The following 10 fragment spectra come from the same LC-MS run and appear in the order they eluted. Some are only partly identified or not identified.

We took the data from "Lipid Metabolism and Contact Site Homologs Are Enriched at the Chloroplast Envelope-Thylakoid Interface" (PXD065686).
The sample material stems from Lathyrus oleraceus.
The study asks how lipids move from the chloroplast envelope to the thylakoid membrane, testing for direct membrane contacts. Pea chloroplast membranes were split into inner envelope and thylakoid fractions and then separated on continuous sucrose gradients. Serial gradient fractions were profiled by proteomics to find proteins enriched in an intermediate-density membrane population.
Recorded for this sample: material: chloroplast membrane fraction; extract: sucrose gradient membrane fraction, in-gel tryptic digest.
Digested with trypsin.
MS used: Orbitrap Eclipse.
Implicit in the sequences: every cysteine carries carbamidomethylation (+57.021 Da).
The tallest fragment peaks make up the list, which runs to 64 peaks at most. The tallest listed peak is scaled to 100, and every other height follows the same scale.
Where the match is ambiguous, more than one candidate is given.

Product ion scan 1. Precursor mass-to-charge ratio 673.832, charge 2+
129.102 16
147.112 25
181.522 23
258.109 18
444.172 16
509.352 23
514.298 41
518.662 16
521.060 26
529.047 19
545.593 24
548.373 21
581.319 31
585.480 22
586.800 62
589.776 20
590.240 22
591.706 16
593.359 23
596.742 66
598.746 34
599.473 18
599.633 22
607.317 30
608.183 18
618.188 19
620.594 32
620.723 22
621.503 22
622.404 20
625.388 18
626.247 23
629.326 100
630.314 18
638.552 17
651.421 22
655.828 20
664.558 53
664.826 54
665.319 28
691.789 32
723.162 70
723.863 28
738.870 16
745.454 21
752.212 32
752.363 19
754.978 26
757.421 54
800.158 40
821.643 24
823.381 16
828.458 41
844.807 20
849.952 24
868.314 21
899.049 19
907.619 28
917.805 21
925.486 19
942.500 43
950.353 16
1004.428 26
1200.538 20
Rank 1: unassigned

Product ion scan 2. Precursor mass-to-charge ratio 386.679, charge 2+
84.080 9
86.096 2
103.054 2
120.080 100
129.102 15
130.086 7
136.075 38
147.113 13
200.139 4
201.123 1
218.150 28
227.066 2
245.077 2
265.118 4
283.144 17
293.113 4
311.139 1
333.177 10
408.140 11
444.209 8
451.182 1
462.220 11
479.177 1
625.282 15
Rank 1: unidentified

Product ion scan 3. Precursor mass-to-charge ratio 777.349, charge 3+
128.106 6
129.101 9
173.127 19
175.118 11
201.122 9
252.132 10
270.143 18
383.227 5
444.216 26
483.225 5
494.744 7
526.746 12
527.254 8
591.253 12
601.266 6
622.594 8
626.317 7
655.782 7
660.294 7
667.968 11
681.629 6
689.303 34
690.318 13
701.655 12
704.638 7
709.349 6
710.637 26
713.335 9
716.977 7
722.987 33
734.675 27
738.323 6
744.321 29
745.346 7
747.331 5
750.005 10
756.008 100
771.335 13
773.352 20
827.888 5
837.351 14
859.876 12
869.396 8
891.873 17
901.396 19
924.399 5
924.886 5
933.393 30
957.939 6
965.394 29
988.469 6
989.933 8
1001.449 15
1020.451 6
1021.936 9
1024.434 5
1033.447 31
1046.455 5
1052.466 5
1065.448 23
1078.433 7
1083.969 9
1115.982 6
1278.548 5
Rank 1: no peptide assigned

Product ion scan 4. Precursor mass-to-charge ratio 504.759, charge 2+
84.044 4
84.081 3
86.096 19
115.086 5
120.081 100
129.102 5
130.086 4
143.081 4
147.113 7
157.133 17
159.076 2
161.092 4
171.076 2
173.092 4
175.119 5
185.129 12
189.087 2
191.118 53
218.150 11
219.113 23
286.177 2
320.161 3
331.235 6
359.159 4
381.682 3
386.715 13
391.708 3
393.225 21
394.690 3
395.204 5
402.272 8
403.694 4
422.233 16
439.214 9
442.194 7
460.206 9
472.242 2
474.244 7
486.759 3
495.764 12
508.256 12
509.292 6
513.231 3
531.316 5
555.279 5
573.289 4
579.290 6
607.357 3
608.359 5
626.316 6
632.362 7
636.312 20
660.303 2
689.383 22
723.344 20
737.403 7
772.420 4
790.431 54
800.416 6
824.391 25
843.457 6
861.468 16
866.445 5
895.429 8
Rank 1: unknown

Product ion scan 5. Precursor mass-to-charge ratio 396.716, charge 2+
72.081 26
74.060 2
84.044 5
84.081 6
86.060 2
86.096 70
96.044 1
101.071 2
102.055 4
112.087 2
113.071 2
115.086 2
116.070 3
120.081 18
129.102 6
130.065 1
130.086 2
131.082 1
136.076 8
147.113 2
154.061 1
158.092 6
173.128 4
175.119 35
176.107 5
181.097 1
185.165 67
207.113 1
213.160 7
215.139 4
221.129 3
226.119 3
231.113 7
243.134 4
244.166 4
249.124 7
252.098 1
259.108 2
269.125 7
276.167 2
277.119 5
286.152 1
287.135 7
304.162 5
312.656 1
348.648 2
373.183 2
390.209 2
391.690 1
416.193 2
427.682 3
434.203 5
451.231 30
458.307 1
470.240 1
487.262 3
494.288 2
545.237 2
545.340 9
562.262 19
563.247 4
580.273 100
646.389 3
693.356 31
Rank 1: no peptide assigned

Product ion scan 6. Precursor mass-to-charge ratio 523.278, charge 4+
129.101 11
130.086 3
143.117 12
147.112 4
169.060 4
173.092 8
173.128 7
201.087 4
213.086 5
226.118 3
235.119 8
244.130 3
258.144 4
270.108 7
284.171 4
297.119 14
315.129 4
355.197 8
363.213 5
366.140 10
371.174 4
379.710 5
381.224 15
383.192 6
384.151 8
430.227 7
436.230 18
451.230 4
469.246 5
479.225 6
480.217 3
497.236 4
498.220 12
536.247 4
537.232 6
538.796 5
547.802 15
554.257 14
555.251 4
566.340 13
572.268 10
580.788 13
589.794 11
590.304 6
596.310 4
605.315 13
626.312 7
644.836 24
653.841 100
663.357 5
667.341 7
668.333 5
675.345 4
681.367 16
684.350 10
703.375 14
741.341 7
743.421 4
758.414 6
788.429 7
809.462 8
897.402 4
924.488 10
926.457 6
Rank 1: no reliable match

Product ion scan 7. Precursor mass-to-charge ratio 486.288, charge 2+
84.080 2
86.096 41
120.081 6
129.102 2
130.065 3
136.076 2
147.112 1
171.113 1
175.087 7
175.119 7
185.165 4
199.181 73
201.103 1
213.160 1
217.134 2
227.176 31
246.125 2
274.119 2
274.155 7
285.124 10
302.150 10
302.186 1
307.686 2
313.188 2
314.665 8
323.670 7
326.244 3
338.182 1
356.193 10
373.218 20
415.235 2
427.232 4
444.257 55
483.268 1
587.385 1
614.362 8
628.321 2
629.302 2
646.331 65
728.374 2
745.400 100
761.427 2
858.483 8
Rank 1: no peptide assigned

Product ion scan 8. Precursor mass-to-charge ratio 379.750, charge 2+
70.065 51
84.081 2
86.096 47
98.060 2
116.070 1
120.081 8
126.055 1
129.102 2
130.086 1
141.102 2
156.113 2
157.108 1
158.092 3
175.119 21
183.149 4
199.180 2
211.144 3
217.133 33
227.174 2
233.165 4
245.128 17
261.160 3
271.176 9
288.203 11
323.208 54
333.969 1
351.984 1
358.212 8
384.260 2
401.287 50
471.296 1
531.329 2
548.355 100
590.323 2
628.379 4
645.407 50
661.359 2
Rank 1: unassigned

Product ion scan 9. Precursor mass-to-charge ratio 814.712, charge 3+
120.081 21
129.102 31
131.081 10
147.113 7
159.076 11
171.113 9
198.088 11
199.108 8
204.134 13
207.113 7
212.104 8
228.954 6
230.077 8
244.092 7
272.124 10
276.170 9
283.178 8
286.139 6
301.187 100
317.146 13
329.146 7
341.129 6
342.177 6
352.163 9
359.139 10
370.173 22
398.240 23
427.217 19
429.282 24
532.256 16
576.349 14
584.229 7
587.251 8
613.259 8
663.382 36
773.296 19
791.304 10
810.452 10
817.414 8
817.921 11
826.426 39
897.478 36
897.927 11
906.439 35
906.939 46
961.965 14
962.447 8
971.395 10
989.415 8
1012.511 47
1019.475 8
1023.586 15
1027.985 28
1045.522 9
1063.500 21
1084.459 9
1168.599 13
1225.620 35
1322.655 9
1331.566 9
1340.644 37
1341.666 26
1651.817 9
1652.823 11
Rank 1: not identified
Some peaks fit a peptide that may have been co-isolated: GTGTANQCPTIDGGVDSFSFKPGK/3 at m/z 814.39, with y1 147.113, b2 159.076, y2 204.134, y3 301.187, b4 317.146, y4 429.282, y5 576.349, y6 663.382, y7 810.452, y8 897.478, y9 1012.511, y11 1168.599, y12 1225.620, y13 1340.644

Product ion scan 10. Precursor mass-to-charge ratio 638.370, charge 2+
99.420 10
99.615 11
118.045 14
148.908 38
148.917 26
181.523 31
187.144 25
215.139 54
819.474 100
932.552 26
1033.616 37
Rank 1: TLLESPNFKVK
Match probability: 60%
Next best: none in contention
Matched peaks:
819.474	y7
215.139	b2
187.144	a2